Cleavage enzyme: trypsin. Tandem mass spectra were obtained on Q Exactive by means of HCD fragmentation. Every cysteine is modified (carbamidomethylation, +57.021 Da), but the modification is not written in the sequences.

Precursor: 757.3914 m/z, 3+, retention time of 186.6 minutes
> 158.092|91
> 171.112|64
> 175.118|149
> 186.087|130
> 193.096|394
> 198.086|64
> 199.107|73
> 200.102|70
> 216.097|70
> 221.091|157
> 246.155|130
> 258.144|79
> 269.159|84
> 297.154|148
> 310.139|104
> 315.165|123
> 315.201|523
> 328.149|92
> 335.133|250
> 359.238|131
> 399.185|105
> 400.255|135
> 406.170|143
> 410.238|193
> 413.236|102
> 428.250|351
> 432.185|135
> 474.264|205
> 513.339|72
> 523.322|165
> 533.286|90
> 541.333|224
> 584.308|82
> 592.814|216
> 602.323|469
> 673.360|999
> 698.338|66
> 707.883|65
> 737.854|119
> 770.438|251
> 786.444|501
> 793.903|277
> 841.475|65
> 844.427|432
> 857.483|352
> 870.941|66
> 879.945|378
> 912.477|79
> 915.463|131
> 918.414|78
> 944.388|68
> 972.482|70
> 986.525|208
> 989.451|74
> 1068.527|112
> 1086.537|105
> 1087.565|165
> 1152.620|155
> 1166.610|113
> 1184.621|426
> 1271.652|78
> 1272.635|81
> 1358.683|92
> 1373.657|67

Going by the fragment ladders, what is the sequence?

From precursor m/z 757.3914 and charge 3+, the neutral mass comes to 2269.152 Da.

Here is the y series, read from the C-terminus and starting from water plus a proton (19.018):
y1 175.118: +156.100 = R
y2 246.155: +71.037 = A
y3 359.238: +113.083 = L/I
y4 474.264: +115.026 = D
y5 602.323: +128.059 = Q
y6 673.360: +71.037 = A
y7 786.444: +113.084 = L/I
y8 857.483: +71.039 = A
y9 986.525: +129.042 = E
y10 1087.565: +101.040 = T
y11 1184.621: +97.056 = P
y12 1271.652: +87.031 = S
y13 1358.683: +87.031 = S
Step from the final y ion to the whole peptide (MH+): 911.48 = a gap of unknown composition

b series (read from the N-terminus; start 1.007, a proton):
b(n) 216.097: +215.090 = possibly N + T, or Q + S (order not shown)
b(n) 315.165: +99.068 = V
b(n) 428.250: +113.085 = L/I
b(n) 541.333: +113.083 = L/I
b(n) 912.477: +371.144 = a gap of unknown composition
b(n) 1086.537: +174.060 = tentatively S + S

Reading, N- to C-terminus: [215.090 Da]VLL[371.144 Da]SSPTEALAQDLAR (unresolved stretches are given as masses). Any L could be I.

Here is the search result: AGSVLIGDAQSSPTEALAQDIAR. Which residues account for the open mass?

The gap of 215.090 is AGS, calculated 215.091.
The gap of 371.144 is GDAQ, calculated 371.144.
Peptide mass: 2269.155 Da (calculated).

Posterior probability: 99%
What each peak is:
mz,ion
158.092,y1-NH3
171.112,internal IG
175.118,y1
198.086,b3-H2O
199.107,internal PT
200.102,internal AQ
216.097,b3
246.155,y2
297.154,b4-H2O
310.139,internal PTE-H2O
315.165,b4
328.149,internal PTE
359.238,y3
399.185,internal PTEA
400.255,a5
410.238,b5-H2O
428.250,b5
474.264,y4
513.339,a6
523.322,b6-H2O
541.333,b6
584.308,y5-H2O
592.814,y11^2+
602.323,y5
673.360,y6
786.444,y7
857.483,y8
912.477,b10
986.525,y9
1068.527,b12-H2O
1086.537,b12
1087.565,y10
1166.610,y11-H2O
1184.621,y11
1271.652,y12
1358.683,y13